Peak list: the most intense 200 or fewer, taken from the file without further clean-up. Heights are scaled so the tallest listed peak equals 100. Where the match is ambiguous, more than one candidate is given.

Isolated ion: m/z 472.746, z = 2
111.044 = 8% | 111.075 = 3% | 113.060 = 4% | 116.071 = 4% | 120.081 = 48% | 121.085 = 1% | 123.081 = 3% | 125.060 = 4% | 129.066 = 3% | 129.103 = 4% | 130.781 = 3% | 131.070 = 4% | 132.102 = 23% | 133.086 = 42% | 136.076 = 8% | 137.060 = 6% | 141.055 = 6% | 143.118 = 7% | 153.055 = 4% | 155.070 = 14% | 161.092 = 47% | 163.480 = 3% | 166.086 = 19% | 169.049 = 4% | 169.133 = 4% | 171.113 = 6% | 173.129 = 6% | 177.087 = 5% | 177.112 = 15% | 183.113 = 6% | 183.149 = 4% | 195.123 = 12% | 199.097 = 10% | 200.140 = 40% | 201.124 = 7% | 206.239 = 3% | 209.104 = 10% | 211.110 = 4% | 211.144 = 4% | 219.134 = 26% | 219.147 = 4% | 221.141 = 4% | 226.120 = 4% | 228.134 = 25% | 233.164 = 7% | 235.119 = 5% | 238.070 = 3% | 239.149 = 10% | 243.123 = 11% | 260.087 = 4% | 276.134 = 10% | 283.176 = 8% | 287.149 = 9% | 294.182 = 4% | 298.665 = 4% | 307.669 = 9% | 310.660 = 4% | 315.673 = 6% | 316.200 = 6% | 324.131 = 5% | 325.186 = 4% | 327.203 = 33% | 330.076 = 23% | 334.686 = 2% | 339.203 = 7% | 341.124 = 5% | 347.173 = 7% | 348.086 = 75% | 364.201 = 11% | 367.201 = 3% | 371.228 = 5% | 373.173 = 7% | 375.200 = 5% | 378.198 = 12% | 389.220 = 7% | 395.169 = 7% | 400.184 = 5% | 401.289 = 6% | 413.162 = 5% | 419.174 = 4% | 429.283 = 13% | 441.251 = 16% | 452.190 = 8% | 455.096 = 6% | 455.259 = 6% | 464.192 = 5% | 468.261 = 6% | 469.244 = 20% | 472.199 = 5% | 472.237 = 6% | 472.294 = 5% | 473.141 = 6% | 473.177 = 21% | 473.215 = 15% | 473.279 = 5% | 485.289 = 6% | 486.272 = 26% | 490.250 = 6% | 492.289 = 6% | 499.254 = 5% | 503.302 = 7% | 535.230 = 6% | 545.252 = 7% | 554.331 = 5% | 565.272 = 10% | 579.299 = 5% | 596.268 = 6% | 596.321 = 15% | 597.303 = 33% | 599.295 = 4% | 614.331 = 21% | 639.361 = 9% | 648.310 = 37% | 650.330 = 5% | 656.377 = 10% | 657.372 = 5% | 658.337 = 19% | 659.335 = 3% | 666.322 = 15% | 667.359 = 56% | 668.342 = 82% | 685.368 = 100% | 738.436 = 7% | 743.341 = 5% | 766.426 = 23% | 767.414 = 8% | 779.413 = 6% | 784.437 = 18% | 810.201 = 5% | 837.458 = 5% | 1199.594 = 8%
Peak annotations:
166.086,y1 +F
209.104,b2 +AH
324.131,b3 +D
395.169,b4 +A
452.190,b5 +G
565.272,b6 +I
666.322,b7 +T
779.413,b8 +I
648.310,b7-H2O
120.081,Imm-F
121.085,Imm-F M+1
Leading candidate: AHDAGITIF (confidence 0.90)
Modified residues: none; Monoisotopic mass: 943.4763 Da; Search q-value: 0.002; Source protein: Cochlin (COCH, O43405); Location: 489-497; Protein's organism: Homo sapiens; Neutral mass: 943.477 Da

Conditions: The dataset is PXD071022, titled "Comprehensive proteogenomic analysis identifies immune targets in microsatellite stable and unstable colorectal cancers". Material from Homo sapiens was analysed. Conditions of this sample: material: primary tumor tissue (colon); clinical group: colorectal adenocarcinoma; extract: HLA class I peptides (W6/32 immunoprecipitation). Protease treatment was omitted before the peptides were measured. The instrument used was Orbitrap Ascend.